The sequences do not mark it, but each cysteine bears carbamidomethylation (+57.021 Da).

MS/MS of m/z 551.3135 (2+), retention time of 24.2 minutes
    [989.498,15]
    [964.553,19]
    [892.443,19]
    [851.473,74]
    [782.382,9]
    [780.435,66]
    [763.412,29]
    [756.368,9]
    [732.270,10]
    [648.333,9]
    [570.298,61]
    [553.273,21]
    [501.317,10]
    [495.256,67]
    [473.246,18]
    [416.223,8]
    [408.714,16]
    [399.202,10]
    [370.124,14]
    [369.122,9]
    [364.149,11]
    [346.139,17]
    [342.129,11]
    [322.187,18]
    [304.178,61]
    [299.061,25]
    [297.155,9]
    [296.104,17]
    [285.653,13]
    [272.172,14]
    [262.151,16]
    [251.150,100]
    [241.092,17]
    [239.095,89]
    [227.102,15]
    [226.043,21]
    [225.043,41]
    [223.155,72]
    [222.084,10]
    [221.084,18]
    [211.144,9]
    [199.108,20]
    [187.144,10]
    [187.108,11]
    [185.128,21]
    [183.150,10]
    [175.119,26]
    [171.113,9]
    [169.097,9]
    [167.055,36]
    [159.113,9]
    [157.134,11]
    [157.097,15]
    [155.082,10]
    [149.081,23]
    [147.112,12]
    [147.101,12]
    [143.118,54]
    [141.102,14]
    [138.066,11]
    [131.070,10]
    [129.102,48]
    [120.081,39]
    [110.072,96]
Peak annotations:
  110.072 imm(H)
  141.102 int AP-CO
  155.082 int PG
  157.134 int LA-CO
  169.097 int AP
  175.119 y1
  183.150 int PI-CO
  185.128 int LA
  211.144 int PI
  223.155 a2
  251.150 b2
  262.151 y2
  285.653 y6^2
  304.178 b3-H2O
  322.187 b3
  399.202 y4-NH3
  416.223 y4
  473.246 y5
  553.273 y6-NH3
  570.298 y6
  763.412 y8-NH3
  780.435 y8
  851.473 y9
  964.553 y10
Rank 1: HLAPIPGPGSR
Confidence in the match: confident, 99%
Modified residues: none | Elemental formula: C49H80N16O13 | Calculated mass: 1100.6091 Da | Intensity explained: 49% | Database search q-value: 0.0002 | Taxon: Chlamydomonas reinhardtii | Order not fixed by the main ion series: P4-I5, P8-G9

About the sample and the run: The sample material stems from Chlamydomonas reinhardtii. Digestion was done with trypsin. The instrument was Q Exactive HF, and the fragmentation method was HCD.